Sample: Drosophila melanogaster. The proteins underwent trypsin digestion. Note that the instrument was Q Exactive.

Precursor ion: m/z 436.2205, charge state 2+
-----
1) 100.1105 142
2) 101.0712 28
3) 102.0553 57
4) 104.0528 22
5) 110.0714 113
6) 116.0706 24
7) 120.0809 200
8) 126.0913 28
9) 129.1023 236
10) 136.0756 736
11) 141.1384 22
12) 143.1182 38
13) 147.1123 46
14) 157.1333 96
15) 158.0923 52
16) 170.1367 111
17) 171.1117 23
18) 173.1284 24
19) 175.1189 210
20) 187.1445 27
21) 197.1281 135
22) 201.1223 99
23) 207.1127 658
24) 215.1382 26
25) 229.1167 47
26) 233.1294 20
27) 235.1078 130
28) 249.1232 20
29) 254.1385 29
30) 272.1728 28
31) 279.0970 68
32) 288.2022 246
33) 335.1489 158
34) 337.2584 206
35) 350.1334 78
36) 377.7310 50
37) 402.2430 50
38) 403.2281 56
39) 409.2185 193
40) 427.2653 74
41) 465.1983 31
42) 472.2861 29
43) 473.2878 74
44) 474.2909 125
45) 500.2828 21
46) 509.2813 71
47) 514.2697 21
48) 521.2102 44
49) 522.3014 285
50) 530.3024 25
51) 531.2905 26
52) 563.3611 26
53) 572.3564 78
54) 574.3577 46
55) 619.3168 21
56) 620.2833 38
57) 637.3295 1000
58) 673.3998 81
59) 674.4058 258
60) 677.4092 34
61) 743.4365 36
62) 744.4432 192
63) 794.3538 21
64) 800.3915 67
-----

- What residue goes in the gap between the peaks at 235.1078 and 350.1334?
  Observed difference: 115.0256. Matching residue: aspartate (D). Residue mass: 115.0269.

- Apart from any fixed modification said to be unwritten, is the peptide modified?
  The answer is no.

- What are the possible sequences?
  AYDIFSR (confident)

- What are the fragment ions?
  immonium F = 120.08 | immonium Y = 136.08 | y1-NH3 = 158.09 | y1 = 175.12 | internal-DI-CO = 201.12 | a2 = 207.11 | internal-DI = 229.12 | b2 = 235.11 | internal-YD = 279.10 | b3 = 350.13 | y3 = 409.22 | y4 = 522.30 | y5-H2O = 619.32 | y5 = 637.33 | y6 = 800.39

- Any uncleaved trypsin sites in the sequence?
  The peptide contains none.

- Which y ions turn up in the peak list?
  y1, y3, y4, y5 and y6.

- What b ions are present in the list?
  b2 and b3.

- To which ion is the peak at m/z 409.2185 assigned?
  m/z 409.2185 is y3: the last 3 residues (FSR), charge 1+.